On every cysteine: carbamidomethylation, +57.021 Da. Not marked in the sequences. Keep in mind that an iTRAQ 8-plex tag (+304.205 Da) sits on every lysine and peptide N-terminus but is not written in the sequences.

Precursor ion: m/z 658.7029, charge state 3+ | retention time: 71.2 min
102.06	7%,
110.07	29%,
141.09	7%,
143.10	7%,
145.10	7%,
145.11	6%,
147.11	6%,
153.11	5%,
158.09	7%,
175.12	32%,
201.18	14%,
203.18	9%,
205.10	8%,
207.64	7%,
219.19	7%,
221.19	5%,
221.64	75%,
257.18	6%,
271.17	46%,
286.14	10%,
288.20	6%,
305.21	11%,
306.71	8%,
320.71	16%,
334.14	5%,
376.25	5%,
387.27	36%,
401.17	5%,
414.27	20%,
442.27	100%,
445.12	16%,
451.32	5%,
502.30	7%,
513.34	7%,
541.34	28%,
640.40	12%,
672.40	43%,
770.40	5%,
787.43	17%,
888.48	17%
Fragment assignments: 175.12 [y1+ +R] | 288.20 [y2+ +L] | 387.27 [y3+ +V] | 502.30 [y4+ +D] | 672.40 [y6+ +GL] | 787.43 [y7+ +D] | 888.48 [y8+ +T] | 442.27 [b1+ +H] | 221.64 [b1++] | 541.34 [b2+ +V] | 271.17 [b2++] | 640.40 [b3+ +V] | 320.71 [b3++] | 158.09 [y1-NH3+] | 770.40 [y7-NH3+] | 414.27 [a1+] | 513.34 [a2+] | 205.10 [int(FG)] | 286.14 [int(DGL)] | 334.14 [int(FGE)] | 401.17 [int(DGLD)] | 102.06 [immonium E] | 110.07 [immonium H] | 305.21 [cleaved tag]
Suggested sequence: HVVFGEITDGLDVLR
Confidence in the match: confident
Alternative assignments: none in contention
Modified residues: only the fixed ones; Formula: C82[13C]7H144N23[15N]O26; Calculated monoisotopic mass: 1973.0889 Da; Error: -1.0 ppm; Bonds covered: 10 of 14; Protein match: peptidylprolyl isomerase (Ppie, A0ABK0L608); Residues: 262-276; Neutral mass: 1973.087 Da; Residues the ladder does not order: F4-I7, G10-L11

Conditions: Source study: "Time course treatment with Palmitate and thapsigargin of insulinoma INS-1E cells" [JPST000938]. Source species: Rattus rattus. Experimental condition: material: INS-1E insulinoma cells; strain: INS-1E. Proteolysis was carried out with trypsin. These are HCD spectra acquired on LTQ Orbitrap Velos.